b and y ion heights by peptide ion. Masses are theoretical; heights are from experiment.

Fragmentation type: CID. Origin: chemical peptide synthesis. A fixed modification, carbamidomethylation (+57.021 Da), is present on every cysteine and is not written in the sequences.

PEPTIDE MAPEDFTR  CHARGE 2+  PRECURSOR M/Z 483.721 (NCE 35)
BEGIN PEAKS
175.119 ... 4% "y1"
203.085 ... 6% "b2"
382.682 ... 100% "y6^2"
418.201 ... 2% "y7^2"
423.235 ... 1% "y3"
538.262 ... 2% "y4"
667.305 ... 1% "y5"
764.357 ... 28% "y6"
835.394 ... 2% "y7"
END PEAKS

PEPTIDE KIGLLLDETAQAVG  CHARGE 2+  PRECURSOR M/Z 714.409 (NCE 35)
BEGIN PEAKS
246.145 ... 1% "y3"
299.208 ... 1% "b3"
412.292 ... 6% "b4"
525.376 ... 8% "b5"
546.288 ... 1% "y6"
591.840 ... 4% "b11^2"
627.359 ... 52% "b12^2"
638.460 ... 11% "b6"
675.331 ... 2% "y7"
676.893 ... 100% "b13^2"
753.487 ... 4% "b7"
790.358 ... 2% "y8"
882.529 ... 3% "b8"
903.442 ... 2% "y9"
983.577 ... 3% "b9"
1016.526 ... 1% "y10"
1054.614 ... 8% "b10"
1182.673 ... 10% "b11"
1253.710 ... 7% "b12"
END PEAKS

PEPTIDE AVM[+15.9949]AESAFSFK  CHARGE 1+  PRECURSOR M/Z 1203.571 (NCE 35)
BEGIN PEAKS
381.213 ... 7% "y3"
389.185 ... 2% "b4"
518.228 ... 15% "b5"
528.282 ... 63% "y4"
599.319 ... 36% "y5"
605.260 ... 28% "b6"
676.297 ... 30% "b7"
686.351 ... 100% "y6"
815.393 ... 19% "y7"
823.365 ... 34% "b8"
886.430 ... 29% "y8"
910.398 ... 22% "b9"
1033.466 ... 15% "y9"
1057.466 ... 11% "b10"
1132.534 ... 2% "y10"
END PEAKS